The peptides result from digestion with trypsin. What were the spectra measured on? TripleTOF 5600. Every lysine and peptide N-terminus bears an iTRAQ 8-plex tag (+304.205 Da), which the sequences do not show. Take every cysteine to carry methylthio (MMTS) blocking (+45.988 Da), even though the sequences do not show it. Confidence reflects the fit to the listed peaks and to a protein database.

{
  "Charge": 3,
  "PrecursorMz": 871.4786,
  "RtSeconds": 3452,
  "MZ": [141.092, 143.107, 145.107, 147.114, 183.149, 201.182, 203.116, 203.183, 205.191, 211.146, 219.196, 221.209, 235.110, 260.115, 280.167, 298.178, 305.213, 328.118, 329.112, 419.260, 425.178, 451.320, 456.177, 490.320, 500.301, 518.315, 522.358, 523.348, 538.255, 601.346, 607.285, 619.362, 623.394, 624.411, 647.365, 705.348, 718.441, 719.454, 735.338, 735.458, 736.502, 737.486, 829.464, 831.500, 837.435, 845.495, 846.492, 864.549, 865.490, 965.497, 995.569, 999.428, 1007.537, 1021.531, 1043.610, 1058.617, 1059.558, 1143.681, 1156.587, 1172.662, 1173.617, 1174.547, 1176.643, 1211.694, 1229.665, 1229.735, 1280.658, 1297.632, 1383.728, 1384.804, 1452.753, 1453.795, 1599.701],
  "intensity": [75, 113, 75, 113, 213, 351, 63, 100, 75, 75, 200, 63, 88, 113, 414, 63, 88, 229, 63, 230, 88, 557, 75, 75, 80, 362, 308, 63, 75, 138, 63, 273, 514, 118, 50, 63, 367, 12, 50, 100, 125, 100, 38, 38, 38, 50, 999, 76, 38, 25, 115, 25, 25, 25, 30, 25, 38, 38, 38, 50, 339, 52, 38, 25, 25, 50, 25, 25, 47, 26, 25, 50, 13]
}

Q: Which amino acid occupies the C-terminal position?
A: K = lysine.

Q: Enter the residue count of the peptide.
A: Number of residues: 18.

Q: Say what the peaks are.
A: 846.492 b5, 451.320 y1, 623.394 y3, 718.441 b4, 518.315 b2, 1173.617 b8, 522.358 y2, 619.362 b3, 419.260 b1, 601.346 b3-18, 995.569 y6, 500.301 b2-18, 864.549 y5, 490.320 a2, 1383.728 b10, 829.464 b5-17, 865.490 precursor-18^3, 1156.587 b8-17, 1229.665 y8, 1211.694 y8-18, 1452.753 b11-18, 719.454 y4-17

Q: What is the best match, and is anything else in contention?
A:
#1 NVTVQPDDPISFMQLTAK (high, 99%)

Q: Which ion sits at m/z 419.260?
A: The ion at m/z 419.260 is b1, corresponding to the first residue (N), charge 1+.

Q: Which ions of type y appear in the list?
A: y1, y2, y3, y5, y6 and y8.